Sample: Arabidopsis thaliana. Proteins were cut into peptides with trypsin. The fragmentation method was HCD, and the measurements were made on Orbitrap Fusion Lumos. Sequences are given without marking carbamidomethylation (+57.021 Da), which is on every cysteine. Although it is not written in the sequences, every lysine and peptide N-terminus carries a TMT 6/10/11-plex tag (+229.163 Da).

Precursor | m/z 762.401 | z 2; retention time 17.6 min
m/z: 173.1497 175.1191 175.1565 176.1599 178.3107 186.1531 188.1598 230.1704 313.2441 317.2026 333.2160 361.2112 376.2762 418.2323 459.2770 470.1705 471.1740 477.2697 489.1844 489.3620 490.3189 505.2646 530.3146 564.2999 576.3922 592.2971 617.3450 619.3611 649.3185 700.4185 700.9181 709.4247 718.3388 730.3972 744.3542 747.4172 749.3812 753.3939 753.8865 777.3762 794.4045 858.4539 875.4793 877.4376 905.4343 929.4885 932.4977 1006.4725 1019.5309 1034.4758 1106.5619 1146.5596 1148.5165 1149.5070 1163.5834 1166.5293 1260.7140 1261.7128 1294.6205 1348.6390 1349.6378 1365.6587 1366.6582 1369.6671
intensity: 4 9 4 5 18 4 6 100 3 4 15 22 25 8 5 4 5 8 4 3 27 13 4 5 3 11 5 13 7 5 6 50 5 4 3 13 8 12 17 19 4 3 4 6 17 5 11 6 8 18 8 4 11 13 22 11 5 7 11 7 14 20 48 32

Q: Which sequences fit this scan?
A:
1. MGSSGQQENK | firm, 99%

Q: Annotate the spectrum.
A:
230.1704 → whole tag
333.2160 → a1
361.2112 → b1
376.2762 → y1
418.2323 → b2
477.2697 → a3
490.3189 → y2
505.2646 → b3
564.2999 → a4
592.2971 → b4
619.3611 → y3
649.3185 → b5
730.3972 → y4-NH3
747.4172 → y4
749.3812 → a6
753.3939 → p-H2O++
753.8865 → p-NH3++
777.3762 → b6
858.4539 → y5-NH3
875.4793 → y5
877.4376 → a7
905.4343 → b7
932.4977 → y6
1019.5309 → y7
1034.4758 → b8
1106.5619 → y8
1146.5596 → y9-NH3
1148.5165 → b9
1163.5834 → y9

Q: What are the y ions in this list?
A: y1, y2, y3, y4, y5, y6, y7, y8 and y9.

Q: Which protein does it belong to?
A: Cell division protein FtsZ homolog 1, chloroplastic (FTSZ1, Q42545), residues 398 to 407.